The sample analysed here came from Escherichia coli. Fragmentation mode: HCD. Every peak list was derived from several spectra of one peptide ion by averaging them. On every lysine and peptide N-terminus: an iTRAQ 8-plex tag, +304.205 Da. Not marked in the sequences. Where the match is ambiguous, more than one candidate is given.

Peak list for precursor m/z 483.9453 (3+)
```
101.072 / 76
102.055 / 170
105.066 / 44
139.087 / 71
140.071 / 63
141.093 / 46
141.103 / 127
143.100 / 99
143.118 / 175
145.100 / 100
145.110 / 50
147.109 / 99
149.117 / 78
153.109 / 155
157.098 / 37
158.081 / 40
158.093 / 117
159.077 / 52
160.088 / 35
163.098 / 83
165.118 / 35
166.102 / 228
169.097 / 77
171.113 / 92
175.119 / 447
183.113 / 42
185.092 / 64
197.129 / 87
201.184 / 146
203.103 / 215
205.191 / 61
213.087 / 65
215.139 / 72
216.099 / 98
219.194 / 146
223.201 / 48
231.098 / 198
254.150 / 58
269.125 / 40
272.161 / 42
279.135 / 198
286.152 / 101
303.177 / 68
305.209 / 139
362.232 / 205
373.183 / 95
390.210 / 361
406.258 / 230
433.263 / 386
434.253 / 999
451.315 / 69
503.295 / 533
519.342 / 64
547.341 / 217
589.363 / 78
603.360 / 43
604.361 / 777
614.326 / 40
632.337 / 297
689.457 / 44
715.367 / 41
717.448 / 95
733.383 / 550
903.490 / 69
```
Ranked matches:
- EIGITELSQR, confident
Cleavages seen: 9 of 9 | Species: Escherichia coli | Order not fixed by the main ion series: none
Annotation:
ion	m/z
Imm-Q	101.072
Imm-E	102.055
internal IG-CO	143.118
y1-NH3	158.093
internal IG	171.113
y1	175.119
internal IT-H2O	197.129
internal TE-CO	203.103
internal TE-H2O	213.087
internal IT	215.139
internal SQ	216.099
internal TE	231.098
internal GIT-H2O	254.150
internal GIT	272.161
y2-NH3	286.152
y2	303.177
cleaved tag	305.209
y3-NH3	373.183
y3	390.210
a1	406.258
b1	434.253
y4	503.295
a2	519.342
b2	547.341
b3	604.361
y5-H2O	614.326
y5	632.337
a4	689.457
b4	717.448
y6	733.383
y8	903.490